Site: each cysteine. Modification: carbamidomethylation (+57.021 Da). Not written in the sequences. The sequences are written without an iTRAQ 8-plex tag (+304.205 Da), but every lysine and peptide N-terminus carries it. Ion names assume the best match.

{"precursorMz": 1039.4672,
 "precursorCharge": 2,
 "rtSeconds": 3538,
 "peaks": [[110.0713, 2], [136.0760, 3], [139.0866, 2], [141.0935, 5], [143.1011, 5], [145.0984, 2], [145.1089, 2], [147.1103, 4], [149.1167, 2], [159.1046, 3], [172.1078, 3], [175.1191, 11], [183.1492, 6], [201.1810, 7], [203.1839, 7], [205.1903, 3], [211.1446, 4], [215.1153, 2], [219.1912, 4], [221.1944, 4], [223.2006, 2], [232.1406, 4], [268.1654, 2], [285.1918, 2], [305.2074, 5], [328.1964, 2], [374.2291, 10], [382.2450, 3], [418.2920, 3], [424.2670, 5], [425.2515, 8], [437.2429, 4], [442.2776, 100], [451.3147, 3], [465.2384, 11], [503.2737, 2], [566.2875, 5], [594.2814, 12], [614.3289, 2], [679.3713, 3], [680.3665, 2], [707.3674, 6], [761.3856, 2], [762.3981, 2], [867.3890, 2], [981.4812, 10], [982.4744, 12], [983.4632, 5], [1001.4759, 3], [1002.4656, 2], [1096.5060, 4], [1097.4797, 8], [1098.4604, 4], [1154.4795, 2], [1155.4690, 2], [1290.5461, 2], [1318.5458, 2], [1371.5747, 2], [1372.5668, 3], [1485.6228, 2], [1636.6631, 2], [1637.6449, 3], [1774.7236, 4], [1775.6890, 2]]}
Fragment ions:
ion	m/z
Y immonium	136.0760
y1	175.1191
int(PL-28)	183.1492
int(PL)	211.1446
y2-17	215.1153
y2	232.1406
int(PLG)	268.1654
y3-17	328.1964
y4-18	424.2670
y4-17	425.2515
a1	437.2429
y4	442.2776
b1	465.2384
a2	566.2875
b2	594.2814
y6	614.3289
a3	679.3713
b3	707.3674
y7	761.3856
b4	867.3890
y9	981.4812
y10	1096.5060
b7	1154.4795
y12	1371.5747
b11	1636.6631
Leading candidate: CELCDDGYFGDPLGR
Conf.: confident
Runners-up: none
Chemical formula: C81[13C]7H132N23[15N]O30S2 | Calculated mass: 2076.9188 Da | Error: +0.5 ppm | Measured neutral mass: 2076.920 Da | Residues whose order the peaks leave open: G10-D11, P12-L13

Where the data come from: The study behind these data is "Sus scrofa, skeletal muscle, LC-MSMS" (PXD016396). The sample material stems from Sus scrofa domesticus. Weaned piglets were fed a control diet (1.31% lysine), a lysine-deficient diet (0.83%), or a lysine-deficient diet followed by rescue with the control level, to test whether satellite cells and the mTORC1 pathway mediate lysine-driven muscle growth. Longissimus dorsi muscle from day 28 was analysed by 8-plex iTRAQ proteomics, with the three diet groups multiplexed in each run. Conditions of this sample: run type: fraction series; strain: Duroc x Landrace x Large White crossbred; material: longissimus dorsi skeletal muscle; multiplexed diets: control (1.31% lysine), lysine deficiency (0.83% lysine), lysine rescue, pooled reference; fraction: 8. Cleavage enzyme: trypsin. Instrument: Orbitrap Fusion, HCD.